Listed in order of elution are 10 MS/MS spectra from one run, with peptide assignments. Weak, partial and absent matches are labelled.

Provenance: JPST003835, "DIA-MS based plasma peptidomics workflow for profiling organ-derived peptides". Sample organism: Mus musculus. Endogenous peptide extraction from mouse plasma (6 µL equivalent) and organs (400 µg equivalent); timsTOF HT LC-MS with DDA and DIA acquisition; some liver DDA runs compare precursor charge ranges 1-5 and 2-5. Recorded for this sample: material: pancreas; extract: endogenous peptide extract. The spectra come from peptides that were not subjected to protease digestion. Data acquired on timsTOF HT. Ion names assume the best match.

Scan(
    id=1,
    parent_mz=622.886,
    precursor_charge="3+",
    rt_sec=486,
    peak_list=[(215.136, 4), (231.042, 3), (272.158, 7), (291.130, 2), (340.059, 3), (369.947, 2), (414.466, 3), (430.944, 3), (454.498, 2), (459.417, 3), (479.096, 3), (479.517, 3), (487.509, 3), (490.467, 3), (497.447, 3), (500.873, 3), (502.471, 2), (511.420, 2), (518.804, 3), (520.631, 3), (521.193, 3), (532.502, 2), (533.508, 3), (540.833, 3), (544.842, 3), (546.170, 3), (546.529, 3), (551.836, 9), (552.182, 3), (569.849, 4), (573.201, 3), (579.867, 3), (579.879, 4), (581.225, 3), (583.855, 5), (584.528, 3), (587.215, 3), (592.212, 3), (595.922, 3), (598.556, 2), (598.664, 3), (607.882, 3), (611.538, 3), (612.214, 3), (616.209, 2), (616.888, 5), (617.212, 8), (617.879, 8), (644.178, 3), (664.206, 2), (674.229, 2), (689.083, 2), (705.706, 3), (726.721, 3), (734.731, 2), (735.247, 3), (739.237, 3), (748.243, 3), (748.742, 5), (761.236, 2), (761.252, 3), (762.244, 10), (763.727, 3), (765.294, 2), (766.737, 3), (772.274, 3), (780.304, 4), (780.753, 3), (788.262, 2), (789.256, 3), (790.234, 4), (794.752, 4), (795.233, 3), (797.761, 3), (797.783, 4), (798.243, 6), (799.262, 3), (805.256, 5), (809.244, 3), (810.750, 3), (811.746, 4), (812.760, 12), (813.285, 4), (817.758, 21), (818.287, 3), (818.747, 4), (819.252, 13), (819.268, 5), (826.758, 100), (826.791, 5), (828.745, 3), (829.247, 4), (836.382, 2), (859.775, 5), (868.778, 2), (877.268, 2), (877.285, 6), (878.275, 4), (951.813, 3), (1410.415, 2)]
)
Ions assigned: no ion series assigned
Proposed peptides: none found

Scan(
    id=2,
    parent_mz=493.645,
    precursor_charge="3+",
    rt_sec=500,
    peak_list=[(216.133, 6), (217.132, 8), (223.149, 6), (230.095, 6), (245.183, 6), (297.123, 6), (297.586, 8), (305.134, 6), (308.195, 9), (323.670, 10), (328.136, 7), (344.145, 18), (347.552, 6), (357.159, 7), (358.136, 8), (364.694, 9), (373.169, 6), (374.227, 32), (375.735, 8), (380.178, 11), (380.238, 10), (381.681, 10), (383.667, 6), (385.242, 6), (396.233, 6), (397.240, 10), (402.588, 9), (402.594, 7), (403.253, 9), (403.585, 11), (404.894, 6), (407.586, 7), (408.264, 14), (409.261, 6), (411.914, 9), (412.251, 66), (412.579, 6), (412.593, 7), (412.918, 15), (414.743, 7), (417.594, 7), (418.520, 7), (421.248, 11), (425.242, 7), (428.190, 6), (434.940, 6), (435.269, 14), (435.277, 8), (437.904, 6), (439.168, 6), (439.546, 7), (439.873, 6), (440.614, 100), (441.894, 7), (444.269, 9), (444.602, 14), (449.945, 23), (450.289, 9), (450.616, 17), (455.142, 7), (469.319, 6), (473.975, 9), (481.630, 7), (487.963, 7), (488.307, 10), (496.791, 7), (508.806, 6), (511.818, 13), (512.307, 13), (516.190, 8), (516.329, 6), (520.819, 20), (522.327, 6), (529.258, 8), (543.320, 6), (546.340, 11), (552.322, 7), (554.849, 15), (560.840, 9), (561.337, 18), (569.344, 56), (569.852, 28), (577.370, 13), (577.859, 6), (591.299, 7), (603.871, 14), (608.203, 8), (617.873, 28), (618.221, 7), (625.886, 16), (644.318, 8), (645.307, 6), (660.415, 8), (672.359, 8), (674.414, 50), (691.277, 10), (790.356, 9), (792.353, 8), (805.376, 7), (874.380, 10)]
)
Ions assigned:
ion	m/z
y2	245.18
internal-PPL	308.20
y10+++	380.24
b4	469.32
precursor-NH3+++	487.96
y9-H2O++	496.79
b9-H2O++	511.82
b9-NH3++	512.31
b9++	520.82
b10-NH3++	560.84
y10-NH3++	561.34
b10++	569.34
y10++	569.85
b11++	617.87
b12++	674.41
Proposed peptides:
* AIRKKSNKNPPLL (0.85)
Mods: none | Theoretical neutral mass: 1477.9093 Da | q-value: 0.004 | Protein's organism: Mus musculus

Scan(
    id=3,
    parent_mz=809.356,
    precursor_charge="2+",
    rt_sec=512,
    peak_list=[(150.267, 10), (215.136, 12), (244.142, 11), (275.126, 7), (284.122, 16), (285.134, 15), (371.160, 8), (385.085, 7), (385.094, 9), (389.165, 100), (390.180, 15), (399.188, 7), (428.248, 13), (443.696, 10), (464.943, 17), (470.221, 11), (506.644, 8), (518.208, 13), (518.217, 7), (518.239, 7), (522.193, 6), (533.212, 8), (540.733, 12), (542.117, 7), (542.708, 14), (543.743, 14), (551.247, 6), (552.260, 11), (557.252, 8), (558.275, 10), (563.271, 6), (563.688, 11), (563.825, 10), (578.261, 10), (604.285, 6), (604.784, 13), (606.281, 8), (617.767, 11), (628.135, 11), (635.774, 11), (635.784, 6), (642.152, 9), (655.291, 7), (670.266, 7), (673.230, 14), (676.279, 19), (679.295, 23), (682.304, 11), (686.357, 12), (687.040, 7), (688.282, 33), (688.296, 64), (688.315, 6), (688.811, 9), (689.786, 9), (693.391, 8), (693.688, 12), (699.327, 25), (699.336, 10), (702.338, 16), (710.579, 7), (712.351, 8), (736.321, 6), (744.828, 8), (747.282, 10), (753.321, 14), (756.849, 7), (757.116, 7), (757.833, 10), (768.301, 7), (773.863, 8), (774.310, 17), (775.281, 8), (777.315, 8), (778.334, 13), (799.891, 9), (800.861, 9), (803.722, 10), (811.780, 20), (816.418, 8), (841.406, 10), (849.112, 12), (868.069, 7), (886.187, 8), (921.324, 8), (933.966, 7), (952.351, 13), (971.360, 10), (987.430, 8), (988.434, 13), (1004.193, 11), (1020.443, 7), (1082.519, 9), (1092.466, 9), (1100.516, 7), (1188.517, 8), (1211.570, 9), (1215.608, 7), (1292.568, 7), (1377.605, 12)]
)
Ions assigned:
ion	m/z
a2	215.14
internal-PAD	284.12
y4-H2O	371.16
y4	389.17
internal-TEPA	399.19
internal-EPDK	470.22
y5	518.21
b11-H2O++	606.28
b12-NH3++	655.29
y7	676.28
y13-H2O++	679.30
y13++	688.30
b13++	699.33
b6	712.35
b14++	756.85
y8	777.32
precursor-NH3++	800.86
b7	841.41
b10-H2O	1082.52
b10	1100.52
Proposed peptides:
* LEPDKEETGTEPADS (0.95)
Mods: none | Theoretical neutral mass: 1616.7053 Da | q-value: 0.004 | Protein's organism: Mus musculus

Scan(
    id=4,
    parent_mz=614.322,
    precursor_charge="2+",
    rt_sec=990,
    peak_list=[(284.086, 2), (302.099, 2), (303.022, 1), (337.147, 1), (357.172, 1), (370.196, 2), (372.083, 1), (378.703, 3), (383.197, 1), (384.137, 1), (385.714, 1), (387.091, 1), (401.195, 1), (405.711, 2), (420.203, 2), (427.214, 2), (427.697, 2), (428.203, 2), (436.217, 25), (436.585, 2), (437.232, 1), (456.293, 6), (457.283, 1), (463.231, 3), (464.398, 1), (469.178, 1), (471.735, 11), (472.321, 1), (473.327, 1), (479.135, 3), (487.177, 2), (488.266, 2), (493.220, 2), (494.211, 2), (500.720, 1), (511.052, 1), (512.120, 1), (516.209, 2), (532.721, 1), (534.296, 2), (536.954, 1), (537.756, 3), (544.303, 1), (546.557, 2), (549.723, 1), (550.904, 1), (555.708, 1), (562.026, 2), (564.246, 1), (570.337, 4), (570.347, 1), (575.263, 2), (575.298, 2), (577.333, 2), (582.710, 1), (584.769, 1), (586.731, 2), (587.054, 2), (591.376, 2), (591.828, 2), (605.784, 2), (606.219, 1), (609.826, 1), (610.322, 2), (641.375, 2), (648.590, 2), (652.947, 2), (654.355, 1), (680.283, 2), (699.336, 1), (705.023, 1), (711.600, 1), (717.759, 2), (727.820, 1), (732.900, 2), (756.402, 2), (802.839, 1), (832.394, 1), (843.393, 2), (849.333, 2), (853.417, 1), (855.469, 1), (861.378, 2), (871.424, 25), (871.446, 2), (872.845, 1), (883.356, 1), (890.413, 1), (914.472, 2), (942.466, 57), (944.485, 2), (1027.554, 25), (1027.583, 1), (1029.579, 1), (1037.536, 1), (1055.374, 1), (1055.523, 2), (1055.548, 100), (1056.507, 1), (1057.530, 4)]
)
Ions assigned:
ion	m/z
internal-GED-H2O	284.09
internal-GED	302.10
b7-NH3++	370.20
b7++	378.70
b8-H2O++	427.21
b8++	436.22
b4	456.29
b9++	471.74
b5	570.34
b7	756.40
b8-H2O	853.42
b8	871.42
a9	914.47
b9	942.47
a10	1027.55
b10-H2O	1037.54
b10	1055.55
Proposed peptides:
* SRIVNGEDAIPG (0.55)
* SRVINGEDAIPG (0.35)
These differ by one swap of neighbours.

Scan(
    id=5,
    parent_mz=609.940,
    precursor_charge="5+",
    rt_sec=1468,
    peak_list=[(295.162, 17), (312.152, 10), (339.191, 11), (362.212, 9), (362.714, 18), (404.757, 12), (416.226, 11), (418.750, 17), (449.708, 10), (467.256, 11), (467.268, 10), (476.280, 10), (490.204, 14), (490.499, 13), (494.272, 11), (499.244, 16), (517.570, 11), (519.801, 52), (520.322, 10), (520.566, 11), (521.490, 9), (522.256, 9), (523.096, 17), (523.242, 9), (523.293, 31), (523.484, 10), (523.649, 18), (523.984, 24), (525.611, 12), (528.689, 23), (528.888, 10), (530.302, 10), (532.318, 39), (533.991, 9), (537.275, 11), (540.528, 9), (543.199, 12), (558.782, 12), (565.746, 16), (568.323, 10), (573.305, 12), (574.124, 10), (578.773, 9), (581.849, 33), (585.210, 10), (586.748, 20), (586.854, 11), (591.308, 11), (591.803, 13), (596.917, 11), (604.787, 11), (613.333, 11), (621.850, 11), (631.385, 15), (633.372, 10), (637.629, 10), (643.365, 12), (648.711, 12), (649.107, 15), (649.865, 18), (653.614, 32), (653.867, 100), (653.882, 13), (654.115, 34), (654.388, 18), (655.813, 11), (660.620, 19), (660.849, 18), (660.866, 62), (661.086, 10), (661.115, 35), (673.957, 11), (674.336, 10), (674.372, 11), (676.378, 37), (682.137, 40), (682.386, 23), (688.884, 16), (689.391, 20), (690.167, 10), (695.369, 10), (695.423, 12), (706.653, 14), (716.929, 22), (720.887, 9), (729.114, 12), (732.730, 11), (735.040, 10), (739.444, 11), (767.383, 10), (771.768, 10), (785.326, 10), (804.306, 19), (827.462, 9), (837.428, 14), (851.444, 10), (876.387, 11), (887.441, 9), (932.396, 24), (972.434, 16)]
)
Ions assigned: no ion series assigned
Proposed peptides: no reliable match

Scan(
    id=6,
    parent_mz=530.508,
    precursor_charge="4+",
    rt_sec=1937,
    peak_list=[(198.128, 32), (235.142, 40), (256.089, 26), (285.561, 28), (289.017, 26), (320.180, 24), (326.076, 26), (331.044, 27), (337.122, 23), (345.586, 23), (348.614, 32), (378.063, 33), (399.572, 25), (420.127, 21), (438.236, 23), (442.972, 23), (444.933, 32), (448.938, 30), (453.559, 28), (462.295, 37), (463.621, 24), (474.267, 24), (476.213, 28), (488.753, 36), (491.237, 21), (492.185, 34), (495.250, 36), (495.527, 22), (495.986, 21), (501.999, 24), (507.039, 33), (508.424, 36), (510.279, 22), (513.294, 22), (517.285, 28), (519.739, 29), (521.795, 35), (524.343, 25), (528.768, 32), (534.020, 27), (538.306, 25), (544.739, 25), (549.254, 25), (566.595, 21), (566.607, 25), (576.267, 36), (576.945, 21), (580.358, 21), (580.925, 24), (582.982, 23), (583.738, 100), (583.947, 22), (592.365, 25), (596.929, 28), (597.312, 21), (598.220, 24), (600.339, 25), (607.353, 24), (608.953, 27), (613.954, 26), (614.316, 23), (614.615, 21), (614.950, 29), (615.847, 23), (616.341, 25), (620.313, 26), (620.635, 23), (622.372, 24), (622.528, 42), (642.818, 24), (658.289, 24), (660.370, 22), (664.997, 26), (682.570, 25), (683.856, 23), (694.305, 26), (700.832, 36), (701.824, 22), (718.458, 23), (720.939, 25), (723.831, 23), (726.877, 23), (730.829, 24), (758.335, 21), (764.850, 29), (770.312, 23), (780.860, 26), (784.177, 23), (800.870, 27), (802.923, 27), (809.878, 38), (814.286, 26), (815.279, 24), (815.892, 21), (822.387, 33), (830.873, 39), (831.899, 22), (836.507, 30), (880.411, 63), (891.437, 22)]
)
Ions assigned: no ion series assigned
Proposed peptides: unknown

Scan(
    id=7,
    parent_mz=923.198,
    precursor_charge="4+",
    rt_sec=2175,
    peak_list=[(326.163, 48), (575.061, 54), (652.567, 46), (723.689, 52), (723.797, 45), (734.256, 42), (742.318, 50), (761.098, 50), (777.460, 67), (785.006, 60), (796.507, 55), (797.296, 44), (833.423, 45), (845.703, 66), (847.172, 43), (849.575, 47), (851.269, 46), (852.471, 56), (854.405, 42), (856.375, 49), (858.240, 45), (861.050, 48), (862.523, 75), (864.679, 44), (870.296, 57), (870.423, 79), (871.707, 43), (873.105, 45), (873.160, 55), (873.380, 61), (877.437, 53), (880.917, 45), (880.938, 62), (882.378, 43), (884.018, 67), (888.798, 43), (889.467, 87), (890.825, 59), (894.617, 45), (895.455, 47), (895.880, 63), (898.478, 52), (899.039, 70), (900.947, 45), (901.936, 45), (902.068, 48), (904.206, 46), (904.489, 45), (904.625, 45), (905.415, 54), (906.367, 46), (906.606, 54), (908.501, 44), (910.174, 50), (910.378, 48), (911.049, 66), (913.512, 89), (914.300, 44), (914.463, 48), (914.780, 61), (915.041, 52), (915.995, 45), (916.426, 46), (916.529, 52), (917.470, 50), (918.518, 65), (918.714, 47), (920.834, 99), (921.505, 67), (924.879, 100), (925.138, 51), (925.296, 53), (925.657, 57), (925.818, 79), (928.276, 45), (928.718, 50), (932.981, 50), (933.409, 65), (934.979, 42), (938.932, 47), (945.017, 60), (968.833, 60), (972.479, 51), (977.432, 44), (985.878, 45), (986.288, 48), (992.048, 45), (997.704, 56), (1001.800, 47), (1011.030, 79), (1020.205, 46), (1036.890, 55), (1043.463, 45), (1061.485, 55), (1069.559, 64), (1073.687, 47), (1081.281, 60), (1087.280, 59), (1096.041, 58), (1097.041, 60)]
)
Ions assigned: no ion series assigned
Proposed peptides: none found

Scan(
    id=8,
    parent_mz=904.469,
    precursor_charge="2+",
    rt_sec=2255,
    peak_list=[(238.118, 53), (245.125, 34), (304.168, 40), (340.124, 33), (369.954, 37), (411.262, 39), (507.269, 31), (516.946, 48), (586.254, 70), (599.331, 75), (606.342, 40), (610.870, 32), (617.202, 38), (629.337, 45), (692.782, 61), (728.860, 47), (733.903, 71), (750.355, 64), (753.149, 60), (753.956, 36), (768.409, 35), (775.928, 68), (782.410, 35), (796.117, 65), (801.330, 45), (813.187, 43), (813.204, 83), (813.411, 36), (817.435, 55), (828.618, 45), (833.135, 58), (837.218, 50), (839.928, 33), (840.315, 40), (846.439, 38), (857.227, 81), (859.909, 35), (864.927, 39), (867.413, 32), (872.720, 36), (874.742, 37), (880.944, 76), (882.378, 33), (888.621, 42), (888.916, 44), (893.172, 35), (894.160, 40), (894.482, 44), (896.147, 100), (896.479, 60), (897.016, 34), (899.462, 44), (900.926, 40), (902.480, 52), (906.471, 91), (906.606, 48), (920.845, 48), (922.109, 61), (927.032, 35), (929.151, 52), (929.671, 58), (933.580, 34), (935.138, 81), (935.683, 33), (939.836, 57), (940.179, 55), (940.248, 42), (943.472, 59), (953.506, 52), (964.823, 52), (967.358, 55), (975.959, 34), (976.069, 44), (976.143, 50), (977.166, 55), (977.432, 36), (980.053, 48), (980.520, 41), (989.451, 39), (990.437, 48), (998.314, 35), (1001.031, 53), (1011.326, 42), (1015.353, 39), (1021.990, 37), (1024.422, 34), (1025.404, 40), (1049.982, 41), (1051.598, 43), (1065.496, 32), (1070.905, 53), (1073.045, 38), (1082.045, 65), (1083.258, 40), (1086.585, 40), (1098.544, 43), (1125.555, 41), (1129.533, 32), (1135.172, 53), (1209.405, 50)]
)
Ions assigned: no ion series assigned
Proposed peptides: no reliable match

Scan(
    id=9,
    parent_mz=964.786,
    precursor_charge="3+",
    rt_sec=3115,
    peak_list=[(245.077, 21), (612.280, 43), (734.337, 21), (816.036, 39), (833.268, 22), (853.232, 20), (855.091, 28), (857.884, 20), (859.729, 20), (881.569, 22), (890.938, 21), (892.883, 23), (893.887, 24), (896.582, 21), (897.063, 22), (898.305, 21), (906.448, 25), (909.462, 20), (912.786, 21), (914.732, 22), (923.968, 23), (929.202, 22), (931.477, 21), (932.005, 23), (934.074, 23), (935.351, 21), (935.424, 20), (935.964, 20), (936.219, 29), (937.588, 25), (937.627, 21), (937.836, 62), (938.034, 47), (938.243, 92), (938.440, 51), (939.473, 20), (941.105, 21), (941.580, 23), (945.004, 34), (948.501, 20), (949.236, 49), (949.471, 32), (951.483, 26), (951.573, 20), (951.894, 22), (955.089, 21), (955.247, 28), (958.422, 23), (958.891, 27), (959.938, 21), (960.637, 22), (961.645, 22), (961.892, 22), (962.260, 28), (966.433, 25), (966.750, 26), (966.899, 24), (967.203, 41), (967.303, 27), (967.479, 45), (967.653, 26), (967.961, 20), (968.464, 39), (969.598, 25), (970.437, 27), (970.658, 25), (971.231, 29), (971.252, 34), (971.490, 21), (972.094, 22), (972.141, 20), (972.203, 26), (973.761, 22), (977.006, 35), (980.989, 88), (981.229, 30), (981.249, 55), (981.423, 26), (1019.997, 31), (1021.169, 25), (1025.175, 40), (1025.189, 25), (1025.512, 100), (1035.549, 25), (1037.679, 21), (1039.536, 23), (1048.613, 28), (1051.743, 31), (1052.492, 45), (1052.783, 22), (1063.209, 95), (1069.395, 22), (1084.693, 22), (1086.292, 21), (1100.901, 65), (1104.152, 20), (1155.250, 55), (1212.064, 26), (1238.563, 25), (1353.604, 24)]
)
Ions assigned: no ion series assigned
Proposed peptides: no confident match

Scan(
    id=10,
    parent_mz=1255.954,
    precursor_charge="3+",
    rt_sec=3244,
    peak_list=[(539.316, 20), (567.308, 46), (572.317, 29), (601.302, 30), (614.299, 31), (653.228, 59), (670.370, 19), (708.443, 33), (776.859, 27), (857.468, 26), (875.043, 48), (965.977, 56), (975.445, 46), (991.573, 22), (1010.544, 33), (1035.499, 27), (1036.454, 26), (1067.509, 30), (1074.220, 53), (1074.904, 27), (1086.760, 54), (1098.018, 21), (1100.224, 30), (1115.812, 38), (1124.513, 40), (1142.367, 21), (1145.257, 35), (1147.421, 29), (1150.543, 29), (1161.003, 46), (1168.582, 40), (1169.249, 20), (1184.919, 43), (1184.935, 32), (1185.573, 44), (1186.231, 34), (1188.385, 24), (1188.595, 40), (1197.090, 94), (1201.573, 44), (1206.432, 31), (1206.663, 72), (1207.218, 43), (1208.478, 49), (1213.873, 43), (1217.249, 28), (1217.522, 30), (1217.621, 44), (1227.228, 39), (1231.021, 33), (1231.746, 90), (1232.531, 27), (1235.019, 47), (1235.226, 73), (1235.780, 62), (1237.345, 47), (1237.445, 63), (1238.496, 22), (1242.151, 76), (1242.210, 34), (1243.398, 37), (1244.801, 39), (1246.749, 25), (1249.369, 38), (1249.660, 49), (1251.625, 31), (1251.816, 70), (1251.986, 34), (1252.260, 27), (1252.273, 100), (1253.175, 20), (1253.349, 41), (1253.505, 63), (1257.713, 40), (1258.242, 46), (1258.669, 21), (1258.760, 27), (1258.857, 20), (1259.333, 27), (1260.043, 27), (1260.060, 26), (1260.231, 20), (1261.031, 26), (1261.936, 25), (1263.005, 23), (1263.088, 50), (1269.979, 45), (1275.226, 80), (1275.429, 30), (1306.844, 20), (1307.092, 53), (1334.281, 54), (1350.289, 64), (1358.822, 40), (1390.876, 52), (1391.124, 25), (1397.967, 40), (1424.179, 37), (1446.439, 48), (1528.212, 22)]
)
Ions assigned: no ion series assigned
Proposed peptides: unknown